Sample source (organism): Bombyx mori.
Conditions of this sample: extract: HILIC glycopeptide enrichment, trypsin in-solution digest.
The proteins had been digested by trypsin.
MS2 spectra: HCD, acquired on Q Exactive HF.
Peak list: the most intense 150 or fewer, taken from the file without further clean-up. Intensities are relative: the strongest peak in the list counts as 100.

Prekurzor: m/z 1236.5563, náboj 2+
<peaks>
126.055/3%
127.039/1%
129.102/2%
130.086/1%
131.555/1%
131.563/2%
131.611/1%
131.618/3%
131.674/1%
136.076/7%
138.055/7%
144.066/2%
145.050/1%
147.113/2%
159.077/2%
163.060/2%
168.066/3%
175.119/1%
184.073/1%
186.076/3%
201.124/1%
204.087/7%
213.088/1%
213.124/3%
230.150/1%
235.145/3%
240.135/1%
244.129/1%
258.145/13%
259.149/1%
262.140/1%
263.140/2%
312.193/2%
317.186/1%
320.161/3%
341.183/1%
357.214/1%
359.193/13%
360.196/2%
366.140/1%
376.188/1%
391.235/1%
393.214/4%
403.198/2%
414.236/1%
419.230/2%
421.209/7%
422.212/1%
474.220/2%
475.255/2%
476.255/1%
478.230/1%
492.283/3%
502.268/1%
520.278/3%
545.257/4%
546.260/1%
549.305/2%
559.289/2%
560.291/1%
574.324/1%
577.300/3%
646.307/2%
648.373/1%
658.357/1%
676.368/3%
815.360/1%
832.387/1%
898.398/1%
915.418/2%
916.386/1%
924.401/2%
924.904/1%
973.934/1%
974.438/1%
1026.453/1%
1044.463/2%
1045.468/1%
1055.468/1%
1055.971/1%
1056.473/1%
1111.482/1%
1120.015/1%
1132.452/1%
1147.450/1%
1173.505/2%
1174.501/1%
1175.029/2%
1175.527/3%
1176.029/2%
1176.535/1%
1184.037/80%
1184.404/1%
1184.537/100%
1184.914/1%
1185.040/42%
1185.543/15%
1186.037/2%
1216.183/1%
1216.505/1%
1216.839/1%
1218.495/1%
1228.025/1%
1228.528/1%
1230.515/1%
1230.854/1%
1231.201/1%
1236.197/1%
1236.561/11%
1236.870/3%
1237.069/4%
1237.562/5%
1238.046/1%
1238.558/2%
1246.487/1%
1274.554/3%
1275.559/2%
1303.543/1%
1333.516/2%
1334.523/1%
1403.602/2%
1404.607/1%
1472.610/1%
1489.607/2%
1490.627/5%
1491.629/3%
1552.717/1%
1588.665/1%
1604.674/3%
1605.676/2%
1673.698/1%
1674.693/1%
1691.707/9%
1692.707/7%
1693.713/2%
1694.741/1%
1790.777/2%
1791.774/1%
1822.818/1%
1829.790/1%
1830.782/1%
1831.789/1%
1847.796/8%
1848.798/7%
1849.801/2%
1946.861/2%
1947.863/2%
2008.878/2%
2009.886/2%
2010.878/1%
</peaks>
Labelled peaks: nothing assigned
Top candidate: unknown
Observed mass: 2471.098 Da